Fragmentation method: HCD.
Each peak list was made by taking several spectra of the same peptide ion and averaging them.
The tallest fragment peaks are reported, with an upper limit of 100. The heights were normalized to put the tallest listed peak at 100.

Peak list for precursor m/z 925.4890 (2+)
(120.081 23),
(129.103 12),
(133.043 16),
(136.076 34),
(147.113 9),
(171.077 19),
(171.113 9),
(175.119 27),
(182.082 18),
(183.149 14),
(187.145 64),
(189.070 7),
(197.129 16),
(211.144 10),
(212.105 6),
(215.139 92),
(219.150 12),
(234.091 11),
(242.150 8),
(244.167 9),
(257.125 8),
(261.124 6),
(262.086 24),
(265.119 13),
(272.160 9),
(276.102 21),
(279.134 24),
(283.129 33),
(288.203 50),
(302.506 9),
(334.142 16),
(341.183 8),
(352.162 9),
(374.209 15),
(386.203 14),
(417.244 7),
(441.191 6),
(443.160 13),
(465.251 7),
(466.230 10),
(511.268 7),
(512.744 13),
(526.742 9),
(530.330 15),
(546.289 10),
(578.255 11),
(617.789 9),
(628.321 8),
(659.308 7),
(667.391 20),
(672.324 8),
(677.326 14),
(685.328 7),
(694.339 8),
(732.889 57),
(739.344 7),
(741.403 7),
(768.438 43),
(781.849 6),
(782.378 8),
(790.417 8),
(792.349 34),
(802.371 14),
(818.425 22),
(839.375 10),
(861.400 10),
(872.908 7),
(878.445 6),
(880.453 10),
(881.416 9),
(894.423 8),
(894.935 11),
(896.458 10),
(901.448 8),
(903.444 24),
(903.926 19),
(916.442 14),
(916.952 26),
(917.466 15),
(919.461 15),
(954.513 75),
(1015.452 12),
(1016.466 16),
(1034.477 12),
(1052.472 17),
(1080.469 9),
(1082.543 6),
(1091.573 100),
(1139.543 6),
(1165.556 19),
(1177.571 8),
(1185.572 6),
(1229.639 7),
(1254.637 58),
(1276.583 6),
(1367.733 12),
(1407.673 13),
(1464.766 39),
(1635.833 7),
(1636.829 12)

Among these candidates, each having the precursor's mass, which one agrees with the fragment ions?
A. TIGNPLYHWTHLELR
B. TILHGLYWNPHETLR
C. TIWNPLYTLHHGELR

Result: A, TIGNPLYHWTHLELR.

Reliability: confident
Ions assigned:
136.076	imm. Y
171.113	int. IG
175.119	y1
183.149	int. PL-CO
187.145	a2
197.129	b2-H2O
211.144	int. PL
212.105	int. NP
215.139	b2
244.167	a3
272.160	b3
288.203	y2
374.209	int. PLY
386.203	b4
417.244	y3
465.251	b5-H2O
466.230	b5-NH3
511.268	int. PLYH
530.330	y4
546.289	y8++
667.391	y5
732.889	y11++
741.403	b7-H2O
768.438	y6
818.425	y13++
878.445	b8-H2O
896.458	b8
954.513	y7
1082.543	b9
1091.573	y8
1254.637	y9
1367.733	y10
1464.766	y11
1635.833	y13
1636.829	y13 iso1